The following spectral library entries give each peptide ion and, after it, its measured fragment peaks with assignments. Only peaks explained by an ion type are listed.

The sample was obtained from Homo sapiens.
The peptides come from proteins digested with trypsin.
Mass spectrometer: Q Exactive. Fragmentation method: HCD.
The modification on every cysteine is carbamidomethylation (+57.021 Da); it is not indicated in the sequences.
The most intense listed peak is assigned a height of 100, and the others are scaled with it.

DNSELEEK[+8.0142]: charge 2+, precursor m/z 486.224
102.056	17	immonium E
137.116	100	y1-18
155.127	48	y1
202.082	16	a2
212.066	15	b2-18
213.050	22	b2-17
230.078	28	b2
266.159	48	y2-18
284.169	44	y2
299.099	6	b3-18
300.083	6	b3-17
372.175	5	internal ELE
395.203	38	y3-18
413.211	18	y3
526.296	49	y4
655.344	7	y5
742.370	32	y6
Match confidence: 99%

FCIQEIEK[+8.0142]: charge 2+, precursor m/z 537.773
101.071	4	immonium Q
102.055	3	immonium E
120.081	100	immonium F
133.043	5	immonium C(cam)
137.116	29	y1-18
155.127	12	y1
266.157	7	y2-18
280.112	5	a2
284.168	6	y2
308.105	14	b2
353.183	2	internal IQE-18
371.192	16	internal IQE
397.252	8	y3
402.181	2	internal CIQ
484.276	2	internal IQEI
500.235	2	internal QEIE
508.281	3	y4-18
526.293	6	y4
531.222	6	internal CIQE
636.338	3	y5-18
637.326	7	y5-17
654.353	8	y5
767.436	15	y6
927.465	6	y7
Match confidence: 99%

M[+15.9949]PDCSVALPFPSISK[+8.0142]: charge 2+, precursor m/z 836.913
120.081	57	immonium F
137.117	33	y1-18
155.127	22	y1
181.097	28	b2-64
242.159	38	y2
245.096	21	b2
270.145	10	internal SIS-18
288.154	10	internal SIS
296.125	8	b3-64
298.177	6	internal PSI
342.113	11	b3-18
355.243	8	y3
360.122	9	b3
373.119	18	internal PDC
520.155	9	b4
539.328	100	y5
686.392	16	y6
763.387	7	y14(2+)
783.450	98	y7
804.908	10	prec-64(2+)
896.526	25	y8
967.563	23	y9
Match confidence: 98%

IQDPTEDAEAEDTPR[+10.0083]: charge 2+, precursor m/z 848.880
101.071	21	immonium Q
102.055	11	immonium E
171.113	25	internal PT-28
181.097	7	internal PT-18
185.092	9	internal DP-28
185.127	37	y1
199.107	10	internal PT
213.086	17	internal DP
214.154	6	a2
225.123	38	b2-17
242.150	72	b2
244.093	79	internal QD
282.179	24	y2
296.123	9	internal DPT-18
314.134	11	internal DPT
340.151	9	b3-17
357.177	51	b3
383.230	47	y3
443.176	19	internal DPTE
498.257	19	y4
514.216	8	internal PTEDA
627.291	17	y5
661.790	6	y12-18(2+)
670.794	24	y12(2+)
671.295	26	y12(2+)+i
698.335	42	y6
827.367	22	y7
898.411	49	y8
1013.438	49	y9
1142.471	33	y10
1243.531	20	y11
1340.584	100	y12
1455.614	46	y13
Match confidence: 99%